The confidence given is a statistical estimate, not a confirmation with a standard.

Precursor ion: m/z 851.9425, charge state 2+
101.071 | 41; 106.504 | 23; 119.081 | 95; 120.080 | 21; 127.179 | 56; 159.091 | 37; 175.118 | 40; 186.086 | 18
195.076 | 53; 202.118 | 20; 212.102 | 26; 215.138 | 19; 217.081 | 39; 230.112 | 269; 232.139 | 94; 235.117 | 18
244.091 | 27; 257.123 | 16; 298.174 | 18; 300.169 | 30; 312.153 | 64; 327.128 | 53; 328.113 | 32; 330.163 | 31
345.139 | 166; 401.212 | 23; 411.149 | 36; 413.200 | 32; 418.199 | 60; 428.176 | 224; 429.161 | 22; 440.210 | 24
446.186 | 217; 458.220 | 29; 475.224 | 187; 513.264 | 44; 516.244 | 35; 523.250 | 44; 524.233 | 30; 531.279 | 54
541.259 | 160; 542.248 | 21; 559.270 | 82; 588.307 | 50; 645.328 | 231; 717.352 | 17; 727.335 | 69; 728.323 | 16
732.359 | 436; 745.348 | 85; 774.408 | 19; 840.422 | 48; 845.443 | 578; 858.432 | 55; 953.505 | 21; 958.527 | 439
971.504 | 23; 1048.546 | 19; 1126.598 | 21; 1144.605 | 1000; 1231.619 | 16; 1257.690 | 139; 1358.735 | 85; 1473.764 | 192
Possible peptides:
  TQDTIWILSGIGGEGR (0.99)
PTMs: none
Chemical formula: C74H119N21O25
Calculated monoisotopic mass: 1701.8686 Da
Bond coverage: 13 of 15
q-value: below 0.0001
Protein match: Aminopeptidase (AXG93_1193s1200, A0A176WNE6)
Residues: 819-834
Residues whose order the peaks leave open: T1-Q2, G13-E14
Interpreted peaks:
* 101.071 = Imm-Q
* 159.091 = Imm-W
* 175.118 = y1
* 202.118 = a2
* 212.102 = b2-H2O
* 215.138 = TI internal
* 217.081 = DT internal
* 230.112 = b2
* 232.139 = y2
* 244.091 = QD internal
* 300.169 = IW internal
* 312.153 = DTI-H2O internal
* 327.128 = b3-H2O
* 328.113 = b3-NH3
* 330.163 = DTI internal
* 345.139 = b3
* 418.199 = y4
* 428.176 = b4-H2O
* 429.161 = b4-NH3
* 446.186 = b4
* 458.220 = QDTI internal
* 475.224 = y5
* 516.244 = DTIW internal
* 541.259 = b5-H2O
* 542.248 = b5-NH3
* 559.270 = b5
* 588.307 = y6
* 645.328 = y7
* 717.352 = a6
* 727.335 = b6-H2O
* 728.323 = b6-NH3
* 732.359 = y8
* 745.348 = b6
* 840.422 = b7-H2O
* 845.443 = y9
* 858.432 = b7
* 953.505 = b8-H2O
* 958.527 = y10
* 1126.598 = y11-H2O
* 1144.605 = y11
* 1257.690 = y12
* 1358.735 = y13
* 1473.764 = y14

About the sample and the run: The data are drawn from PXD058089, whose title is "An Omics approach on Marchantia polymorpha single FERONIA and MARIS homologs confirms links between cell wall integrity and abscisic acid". The sample was sourced from Marchantia polymorpha. Conditions of this sample: run type: fraction series; material: thallus with rhizoids; pooled conditions: Tak-1, Tak-2, Mpfer-1, Mpmri-1; extract: strong cation exchange fractionation; fraction: SCX fraction 8. The digest was prepared with trypsin. Fragmentation by HCD; spectra measured on Q Exactive Plus.